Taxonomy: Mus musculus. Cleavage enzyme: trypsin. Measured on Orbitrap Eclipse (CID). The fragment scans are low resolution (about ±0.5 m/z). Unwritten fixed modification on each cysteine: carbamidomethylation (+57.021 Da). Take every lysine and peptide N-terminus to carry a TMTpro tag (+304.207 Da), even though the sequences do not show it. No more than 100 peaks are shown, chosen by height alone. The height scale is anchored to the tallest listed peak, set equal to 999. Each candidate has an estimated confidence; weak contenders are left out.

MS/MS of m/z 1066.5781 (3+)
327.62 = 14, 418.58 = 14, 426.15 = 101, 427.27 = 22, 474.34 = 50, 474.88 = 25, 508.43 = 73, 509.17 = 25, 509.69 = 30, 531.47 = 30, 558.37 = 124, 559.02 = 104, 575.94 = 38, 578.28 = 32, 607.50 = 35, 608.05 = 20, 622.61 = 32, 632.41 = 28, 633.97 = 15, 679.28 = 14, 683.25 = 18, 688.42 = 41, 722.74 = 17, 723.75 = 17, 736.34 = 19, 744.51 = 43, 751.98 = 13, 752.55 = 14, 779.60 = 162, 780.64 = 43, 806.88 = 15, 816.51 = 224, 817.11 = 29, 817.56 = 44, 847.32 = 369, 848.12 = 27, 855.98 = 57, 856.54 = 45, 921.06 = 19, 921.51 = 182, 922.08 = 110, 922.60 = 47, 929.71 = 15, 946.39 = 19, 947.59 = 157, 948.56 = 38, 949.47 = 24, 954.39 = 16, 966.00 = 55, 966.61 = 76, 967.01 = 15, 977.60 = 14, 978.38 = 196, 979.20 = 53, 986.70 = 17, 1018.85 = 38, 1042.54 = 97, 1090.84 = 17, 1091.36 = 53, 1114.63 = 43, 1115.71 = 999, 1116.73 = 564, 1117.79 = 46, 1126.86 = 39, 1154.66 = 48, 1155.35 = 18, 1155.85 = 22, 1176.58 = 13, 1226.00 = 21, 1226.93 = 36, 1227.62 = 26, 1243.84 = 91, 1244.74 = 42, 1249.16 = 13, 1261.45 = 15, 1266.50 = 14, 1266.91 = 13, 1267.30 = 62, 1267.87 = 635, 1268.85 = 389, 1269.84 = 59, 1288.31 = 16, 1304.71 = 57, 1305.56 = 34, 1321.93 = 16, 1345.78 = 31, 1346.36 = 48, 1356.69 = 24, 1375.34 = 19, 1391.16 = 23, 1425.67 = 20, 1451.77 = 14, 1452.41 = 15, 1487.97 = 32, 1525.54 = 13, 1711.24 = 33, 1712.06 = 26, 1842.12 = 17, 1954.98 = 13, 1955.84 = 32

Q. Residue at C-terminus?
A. Lysine (K)

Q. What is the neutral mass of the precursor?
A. 3196.712 Da, found by subtracting 1.00728 from the m/z and multiplying the difference by 3.

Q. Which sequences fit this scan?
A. LLTFPDYLPCSVMLQPAPQDVGK [very strong]

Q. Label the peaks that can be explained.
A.
y8 1115.71
b8 1267.87
y8 iso1 1116.73
b8 iso1 1268.85
b12-H2O^2+ 847.32
b14^2+ 978.38
b13^2+ 921.51
b4 779.60
y6 947.59
y8^2+ 558.37
y5^2+ 426.15
b15^2+ 1042.54
y9 1243.84
y2 508.43
b12^2+ 855.98
y15^2+ 966.00
y6^2+ 474.34
b7 1154.66
b4 iso1 780.64
y11^2+ 744.51
y9 iso1 1244.74
y6 iso1 948.56
y3 607.50
y9^2+ 622.61
y11 1487.97
b21^2+ 1345.78
b2 531.47
b3 632.41

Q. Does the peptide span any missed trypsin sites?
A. Count: 0.

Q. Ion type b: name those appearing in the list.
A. b2, b3, b4, b7, b8, b12, b13, b14, b15 and b21.